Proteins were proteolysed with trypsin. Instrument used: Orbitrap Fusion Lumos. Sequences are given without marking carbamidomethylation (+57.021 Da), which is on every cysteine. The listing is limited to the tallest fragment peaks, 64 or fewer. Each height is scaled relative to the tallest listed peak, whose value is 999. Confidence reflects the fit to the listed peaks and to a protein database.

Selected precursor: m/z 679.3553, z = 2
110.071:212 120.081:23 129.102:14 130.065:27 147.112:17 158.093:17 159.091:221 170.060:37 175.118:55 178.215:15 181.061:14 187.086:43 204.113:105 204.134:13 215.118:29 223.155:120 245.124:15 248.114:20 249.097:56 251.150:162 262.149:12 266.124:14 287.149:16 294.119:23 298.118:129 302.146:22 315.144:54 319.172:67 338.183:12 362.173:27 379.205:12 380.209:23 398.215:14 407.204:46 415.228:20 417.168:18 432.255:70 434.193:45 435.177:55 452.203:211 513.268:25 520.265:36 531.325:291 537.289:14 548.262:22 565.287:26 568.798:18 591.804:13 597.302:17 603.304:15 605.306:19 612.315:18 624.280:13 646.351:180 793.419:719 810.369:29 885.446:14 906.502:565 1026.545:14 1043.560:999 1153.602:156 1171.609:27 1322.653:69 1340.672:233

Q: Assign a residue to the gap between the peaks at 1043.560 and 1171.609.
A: The distance between the peaks is 128.049, which fits the residue mass of glutamine (Q), 128.059.

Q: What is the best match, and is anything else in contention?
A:
1) WQHLFDVIGSR (99%)

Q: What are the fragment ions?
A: [(175.12, "y1"), (262.15, "y2"), (319.17, "y3"), (432.26, "y4"), (531.33, "y5"), (646.35, "y6"), (793.42, "y7"), (906.50, "y8"), (1043.56, "y9"), (1171.61, "y10"), (315.14, "b2"), (452.20, "b3"), (565.29, "b4"), (520.27, "b8++"), (158.09, "y1-NH3"), (245.12, "y2-NH3"), (302.15, "y3-NH3"), (415.23, "y4-NH3"), (1153.60, "y10-H2O"), (298.12, "b2-NH3"), (434.19, "b3-H2O"), (435.18, "b3-NH3"), (548.26, "b4-NH3"), (287.15, "a2"), (537.29, "a4"), (223.16, "int(HL-CO)"), (251.15, "int(HL)"), (266.12, "int(QH)"), (362.17, "int(FDV)"), (379.21, "int(QHL)"), (398.22, "int(HLF)"), (110.07, "imm. H"), (120.08, "imm. F"), (159.09, "imm. W")]